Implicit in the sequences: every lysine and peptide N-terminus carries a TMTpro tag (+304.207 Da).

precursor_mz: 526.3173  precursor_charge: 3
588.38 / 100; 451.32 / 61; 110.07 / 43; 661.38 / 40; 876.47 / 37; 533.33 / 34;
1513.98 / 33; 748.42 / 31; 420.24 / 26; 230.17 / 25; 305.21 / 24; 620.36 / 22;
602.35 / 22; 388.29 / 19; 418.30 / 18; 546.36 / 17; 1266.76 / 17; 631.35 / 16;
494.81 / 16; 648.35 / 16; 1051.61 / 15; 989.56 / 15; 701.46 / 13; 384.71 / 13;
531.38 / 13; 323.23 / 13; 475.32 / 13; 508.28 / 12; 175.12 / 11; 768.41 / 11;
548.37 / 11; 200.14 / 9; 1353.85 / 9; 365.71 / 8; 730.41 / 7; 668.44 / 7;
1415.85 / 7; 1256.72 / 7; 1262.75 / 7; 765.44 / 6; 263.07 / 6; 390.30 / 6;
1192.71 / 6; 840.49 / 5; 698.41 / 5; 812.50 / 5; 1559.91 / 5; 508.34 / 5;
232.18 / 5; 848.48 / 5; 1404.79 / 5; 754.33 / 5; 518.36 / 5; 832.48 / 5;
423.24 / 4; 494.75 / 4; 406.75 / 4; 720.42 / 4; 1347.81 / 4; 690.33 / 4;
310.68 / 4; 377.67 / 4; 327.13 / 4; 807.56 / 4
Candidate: DISQQIHK
Confidence: 70%
Other candidates: DLQSQLHK, 30%
Another sequence also explains some of the peaks.
Observed mass: 1575.930 Da
Ion assignments (top candidate):
588.38 / 100 "y2"; 451.32 / 61 "y1"; 110.07 / 43 "imm. H"; 661.38 / 40 "?"; 876.47 / 37 "b5"; 533.33 / 34 "b2";
1513.98 / 33 "?"; 748.42 / 31 "b4"; 420.24 / 26 "b1"; 230.17 / 25 "?"; 305.21 / 24 "whole tag"; 620.36 / 22 "b3";
602.35 / 22 "b3-H2O"; 388.29 / 19 "?"; 418.30 / 18 "?"; 546.36 / 17 "?"; 1266.76 / 17 "?"; 631.35 / 16 "?";
494.81 / 16 "?"; 648.35 / 16 "?"; 1051.61 / 15 "?"; 989.56 / 15 "b6"; 701.46 / 13 "y3"; 384.71 / 13 "?";
531.38 / 13 "?"; 323.23 / 13 "?"; 475.32 / 13 "?"; 508.28 / 12 "?"; 175.12 / 11 "?"; 768.41 / 11 "?";
548.37 / 11 "?"; 200.14 / 9 "?"; 1353.85 / 9 "?"; 365.71 / 8 "?"; 730.41 / 7 "b4-H2O"; 668.44 / 7 "?";
1415.85 / 7 "?"; 1256.72 / 7 "?"; 1262.75 / 7 "?"; 765.44 / 6 "?"; 263.07 / 6 "?"; 390.30 / 6 "?";
1192.71 / 6 "?"; 840.49 / 5 "?"; 698.41 / 5 "?"; 812.50 / 5 "y4-NH3"; 1559.91 / 5 "?"; 508.34 / 5 "?";
232.18 / 5 "?"; 848.48 / 5 "a5"; 1404.79 / 5 "?"; 754.33 / 5 "?"; 518.36 / 5 "?"; 832.48 / 5 "?";
423.24 / 4 "?"; 494.75 / 4 "?"; 406.75 / 4 "y4-NH3++"; 720.42 / 4 "a4"; 1347.81 / 4 "?"; 690.33 / 4 "?";
310.68 / 4 "?"; 377.67 / 4 "?"; 327.13 / 4 "?"; 807.56 / 4 "?"

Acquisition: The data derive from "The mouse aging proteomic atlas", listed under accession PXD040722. The sample comes from Mus musculus. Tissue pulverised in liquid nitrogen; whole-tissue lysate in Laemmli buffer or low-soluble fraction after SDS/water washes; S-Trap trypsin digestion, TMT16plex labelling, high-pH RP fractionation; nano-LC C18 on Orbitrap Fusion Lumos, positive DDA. Conditions of this sample: strain: C57BL/6J; genotype: wild type; mixed in run: ages 6, 15, 24 and 30 months. For digestion, trypsin was used. MS/MS acquired on Orbitrap Fusion Lumos.